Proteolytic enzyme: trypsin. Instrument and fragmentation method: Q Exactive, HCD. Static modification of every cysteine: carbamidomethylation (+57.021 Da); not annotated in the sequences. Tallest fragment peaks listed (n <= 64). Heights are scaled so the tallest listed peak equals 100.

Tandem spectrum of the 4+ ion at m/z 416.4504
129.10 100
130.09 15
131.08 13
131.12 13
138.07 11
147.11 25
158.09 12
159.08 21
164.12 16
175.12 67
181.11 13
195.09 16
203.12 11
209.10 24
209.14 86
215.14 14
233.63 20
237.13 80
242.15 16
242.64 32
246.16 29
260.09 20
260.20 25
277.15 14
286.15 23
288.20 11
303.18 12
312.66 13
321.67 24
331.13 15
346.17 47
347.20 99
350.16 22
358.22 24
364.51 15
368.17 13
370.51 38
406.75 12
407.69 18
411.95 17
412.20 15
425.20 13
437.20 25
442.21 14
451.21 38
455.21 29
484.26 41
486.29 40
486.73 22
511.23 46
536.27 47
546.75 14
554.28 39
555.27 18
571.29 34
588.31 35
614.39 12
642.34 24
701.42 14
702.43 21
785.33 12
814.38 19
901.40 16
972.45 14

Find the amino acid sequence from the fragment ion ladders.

A neutral mass of 1661.772 Da follows from the precursor at m/z 416.4504 with charge 4+.

y ions read from the C-terminal end; the starting point is water plus a proton (19.018):
y1 175.12: +156.10 = R
y2 246.16: +71.04 = A
y3 347.20: +101.04 = T
y4 484.26: +137.06 = H
y5 571.29: +87.03 = S
y6 642.34: +71.05 = A
y8 814.38: +172.04 = a gap that fits D + G (order open)
y9 901.40: +87.02 = S
y10 972.45: +71.05 = A
The gap from the last y ion to the whole peptide (MH+) is 690.33, which corresponds to an unresolved gap

b series read N-terminus first; origin at a proton (1.007):
b2 237.13: +236.12 = a gap that fits H + V (order open)
b3 368.17: +131.04 = M
b4 455.21: +87.04 = S
b5 554.28: +99.07 = V

Given the precursor mass, the b ion at 554.28 and the y ion at 972.45 break bonds that are 137.06 apart: H

Reading, N- to C-terminus: [236.12 Da]MSVHAS[172.04 Da]ASHTAR (unresolved stretches are given as masses).

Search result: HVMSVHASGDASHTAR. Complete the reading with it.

HV weighs 236.127, for the gap of 236.12.
GD weighs 172.048, for the gap of 172.04.
Peptide mass: 1661.769 Da (calculated).

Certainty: 99%
Ions assigned: 175.12 y1, 246.16 y2, 347.20 y3, 484.26 y4, 242.64 y4²⁺, 571.29 y5, 286.15 y5²⁺, 642.34 y6, 321.67 y6²⁺, 814.38 y8, 407.69 y8²⁺, 901.40 y9, 451.21 y9²⁺, 972.45 y10, 486.73 y10²⁺, 370.51 y11³⁺, 237.13 b2, 368.17 b3, 455.21 b4, 554.28 b5, 346.17 b6²⁺, 425.20 b8²⁺, 511.23 b10²⁺, 546.75 b11²⁺, 158.09 y1-NH3, 233.63 y4-H2O²⁺, 277.15 y5-H2O²⁺, 312.66 y6-H2O²⁺, 442.21 y9-H2O²⁺, 350.16 b3-H2O, 437.20 b4-H2O, 536.27 b5-H2O, 209.14 a2, 411.95 precursor-H2O⁴⁺, 131.08 int AS-CO, 159.08 int AS, 181.11 int HA-CO, 209.10 int HA, 260.09 int SGD, 331.13 int ASGD, 412.20 precursor-H2O⁴⁺ isotope